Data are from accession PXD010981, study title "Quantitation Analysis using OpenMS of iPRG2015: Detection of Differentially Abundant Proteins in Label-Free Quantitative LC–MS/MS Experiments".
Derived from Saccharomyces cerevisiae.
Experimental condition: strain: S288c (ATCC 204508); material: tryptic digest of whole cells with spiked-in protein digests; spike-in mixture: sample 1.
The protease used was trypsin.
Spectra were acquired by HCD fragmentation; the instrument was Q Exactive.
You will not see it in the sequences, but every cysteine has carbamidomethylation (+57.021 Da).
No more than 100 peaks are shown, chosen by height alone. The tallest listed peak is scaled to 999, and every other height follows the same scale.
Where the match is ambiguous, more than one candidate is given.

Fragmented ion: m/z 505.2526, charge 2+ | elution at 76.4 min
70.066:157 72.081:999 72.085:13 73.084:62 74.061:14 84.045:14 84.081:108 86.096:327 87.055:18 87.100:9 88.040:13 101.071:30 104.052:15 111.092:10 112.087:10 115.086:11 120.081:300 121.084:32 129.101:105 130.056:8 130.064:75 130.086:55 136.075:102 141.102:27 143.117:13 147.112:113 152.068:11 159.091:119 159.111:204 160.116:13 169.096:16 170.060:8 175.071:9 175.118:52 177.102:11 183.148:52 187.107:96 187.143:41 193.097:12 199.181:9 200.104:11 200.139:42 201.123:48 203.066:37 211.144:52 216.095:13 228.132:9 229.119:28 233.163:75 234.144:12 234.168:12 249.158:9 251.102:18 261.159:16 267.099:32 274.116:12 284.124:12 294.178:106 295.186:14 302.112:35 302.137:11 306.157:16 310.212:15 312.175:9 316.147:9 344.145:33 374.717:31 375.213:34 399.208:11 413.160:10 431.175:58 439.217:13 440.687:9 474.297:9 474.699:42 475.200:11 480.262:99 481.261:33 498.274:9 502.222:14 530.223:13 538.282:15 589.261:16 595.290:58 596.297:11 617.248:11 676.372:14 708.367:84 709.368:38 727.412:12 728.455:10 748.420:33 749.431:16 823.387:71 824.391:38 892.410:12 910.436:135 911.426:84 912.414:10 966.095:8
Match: VSDLDWFK
Certainty: 0.99
Modified residues: none
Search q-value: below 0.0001
From protein: Multiple RNA-binding domain-containing protein 1 (MRD1, Q06106)
Organism: Saccharomyces cerevisiae
Residues the ladder does not order: none
Labelled peaks: 72.08 is imm V, 86.10 is imm L/I, 120.08 is imm F, 159.11 is a(2), 910.44 is y(7), 159.09 is imm W, 147.11 is y(1), 84.08 is imm K-NH3, 294.18 is y(2), 129.10 is y(1)-H2O, 480.26 is y(3), 187.11 is b(2), 708.37 is y(5), 823.39 is y(6), 73.08 is imm V M+1, 431.18 is int(SDLD), 595.29 is y(4), 130.09 is y(1)-NH3, 201.12 is int(DL-CO), 709.37 is y(5) M+1, 824.39 is y(6) M+1, 203.07 is int(SD), 302.11 is int(DW), 344.15 is int(DLD), 481.26 is y(3) M+1, 121.08 is imm F M+1, 229.12 is int(DL), 169.10 is b(2)-H2O, 88.04 is imm D, 530.22 is int(DLDW), 160.12 is a(2) M+1, 274.12 is int(DW-CO), 892.41 is y(7)-H2O, 284.12 is b(3)-H2O, 302.14 is b(3), 596.30 is y(4) M+1, 87.10 is imm L/I M+1, 175.07 is int(SD-CO)